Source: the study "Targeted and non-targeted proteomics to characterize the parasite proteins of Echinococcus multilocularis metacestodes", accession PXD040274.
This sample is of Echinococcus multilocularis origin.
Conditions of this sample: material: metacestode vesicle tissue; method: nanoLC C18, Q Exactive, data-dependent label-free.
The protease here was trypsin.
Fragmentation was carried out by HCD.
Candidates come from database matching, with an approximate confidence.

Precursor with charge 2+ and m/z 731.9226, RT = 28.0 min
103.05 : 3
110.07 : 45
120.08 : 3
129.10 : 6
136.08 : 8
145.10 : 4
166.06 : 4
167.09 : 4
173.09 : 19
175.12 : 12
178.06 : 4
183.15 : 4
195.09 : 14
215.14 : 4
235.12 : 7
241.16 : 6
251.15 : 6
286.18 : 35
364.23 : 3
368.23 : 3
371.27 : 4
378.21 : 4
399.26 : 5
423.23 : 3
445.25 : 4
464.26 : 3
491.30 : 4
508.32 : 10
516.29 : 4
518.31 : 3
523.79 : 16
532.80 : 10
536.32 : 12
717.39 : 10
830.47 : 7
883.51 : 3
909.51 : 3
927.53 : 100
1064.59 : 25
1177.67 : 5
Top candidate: TALIHPLSSGTPLR [0.99]
Formula: C65H111N19O19
Theoretical neutral mass: 1461.8304 Da
Precursor mass error: +0.2 ppm
Intensity explained: 81%
Bond coverage: 7 of 13
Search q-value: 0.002
Source protein: Microtubule associated protein 1S (EmuJ_000346700, A0A068XZZ3)
Location: 62-75
Organism: Echinococcus multilocularis
Cleavage: one end was not made by the enzyme
Residues the ladder does not order: T1-A2, S8-L13
Ions assigned: 175.12: y1, 717.39: y7, 830.47: y8, 927.53: y9, 464.26: y9^2, 1064.59: y10, 532.80: y10^2, 1177.67: y11, 173.09: b2, 286.18: b3, 399.26: b4, 536.32: b5, 368.23: y3-NH3, 909.51: y9-H2O, 523.79: y10-H2O^2, 518.31: b5-H2O, 145.10: a2, 371.27: a4, 508.32: a5, 235.12: int. HP, 251.15: int. IH, 364.23: int. LIH, 110.07: H immonium